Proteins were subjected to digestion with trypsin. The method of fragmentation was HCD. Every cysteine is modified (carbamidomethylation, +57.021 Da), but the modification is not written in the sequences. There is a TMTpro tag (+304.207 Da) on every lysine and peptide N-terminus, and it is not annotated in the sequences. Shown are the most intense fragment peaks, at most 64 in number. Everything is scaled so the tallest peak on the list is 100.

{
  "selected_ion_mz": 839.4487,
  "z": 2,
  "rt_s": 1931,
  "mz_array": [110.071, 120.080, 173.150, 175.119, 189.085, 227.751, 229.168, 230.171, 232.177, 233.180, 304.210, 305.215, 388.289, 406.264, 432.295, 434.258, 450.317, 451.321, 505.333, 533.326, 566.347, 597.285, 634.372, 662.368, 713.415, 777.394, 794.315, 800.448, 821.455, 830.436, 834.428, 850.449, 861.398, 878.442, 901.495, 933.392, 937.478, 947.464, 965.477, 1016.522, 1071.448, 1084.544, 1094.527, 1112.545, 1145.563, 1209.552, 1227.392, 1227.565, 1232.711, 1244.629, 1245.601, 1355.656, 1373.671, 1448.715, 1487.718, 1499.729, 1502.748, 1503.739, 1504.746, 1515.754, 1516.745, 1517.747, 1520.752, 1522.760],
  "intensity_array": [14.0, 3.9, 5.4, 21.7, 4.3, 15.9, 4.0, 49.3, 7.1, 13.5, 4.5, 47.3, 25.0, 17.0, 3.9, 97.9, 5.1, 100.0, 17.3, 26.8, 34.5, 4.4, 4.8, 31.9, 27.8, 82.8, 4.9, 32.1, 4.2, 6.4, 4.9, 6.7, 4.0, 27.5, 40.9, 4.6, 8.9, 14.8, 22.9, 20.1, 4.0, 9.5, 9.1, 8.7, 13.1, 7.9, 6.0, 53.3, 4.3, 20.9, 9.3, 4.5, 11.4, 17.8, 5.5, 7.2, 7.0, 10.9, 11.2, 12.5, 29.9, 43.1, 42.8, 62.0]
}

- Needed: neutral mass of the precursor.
  1676.883 Da, the result of (m/z minus 1.00728) times 2.

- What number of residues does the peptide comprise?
  It has 9 residues.

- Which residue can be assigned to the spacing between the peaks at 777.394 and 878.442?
  The spacing comes out at 101.048. That corresponds to threonine (T), residue mass 101.048.

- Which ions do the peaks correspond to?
  451.32: y1
566.35: y2
713.42: y3
800.45: y4
901.50: y5
1016.52: y6
1145.56: y7
1244.63: y8
434.26: b1
533.33: b2
662.37: b3
777.39: b4
878.44: b5
965.48: b6
1112.55: b7
1227.57: b8
947.46: b6-H2O
1094.53: b7-H2O
1209.55: b8-H2O
406.26: a1
505.33: a2
634.37: a3
850.45: a5
937.48: a6
1084.54: a7
830.44: prec-H2O^2
120.08: immonium F
305.22: intact tag

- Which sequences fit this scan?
  EVEDTSFDK
Probability correct: 99%
Could also be: none found

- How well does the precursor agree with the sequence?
  m/z calculated: 839.4450. Resulting error: +4.4 ppm.